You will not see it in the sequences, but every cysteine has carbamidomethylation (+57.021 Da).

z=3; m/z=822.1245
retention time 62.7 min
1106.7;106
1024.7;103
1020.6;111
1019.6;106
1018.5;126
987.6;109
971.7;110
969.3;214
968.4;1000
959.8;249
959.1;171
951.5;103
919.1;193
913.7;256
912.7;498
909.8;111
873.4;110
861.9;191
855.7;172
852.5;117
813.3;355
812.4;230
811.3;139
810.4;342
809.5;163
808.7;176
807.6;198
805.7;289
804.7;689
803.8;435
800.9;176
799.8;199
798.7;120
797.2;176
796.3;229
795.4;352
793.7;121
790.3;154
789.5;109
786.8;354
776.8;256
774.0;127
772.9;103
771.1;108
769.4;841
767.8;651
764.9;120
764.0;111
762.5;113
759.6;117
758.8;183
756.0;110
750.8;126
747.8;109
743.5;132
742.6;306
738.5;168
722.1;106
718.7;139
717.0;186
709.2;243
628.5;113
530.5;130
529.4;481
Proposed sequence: none found
Observed mass: 2463.352 Da

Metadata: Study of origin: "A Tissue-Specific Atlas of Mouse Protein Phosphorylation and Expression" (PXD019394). Organism(s): Mus musculus. The sample: run type: fraction series; material: brain; extract: whole proteome, in-gel tryptic digest; fraction: 12. Proteolytic enzyme: trypsin. Acquisition: CID on LTQ Orbitrap. Expect fragment mass errors of up to 0.5 m/z.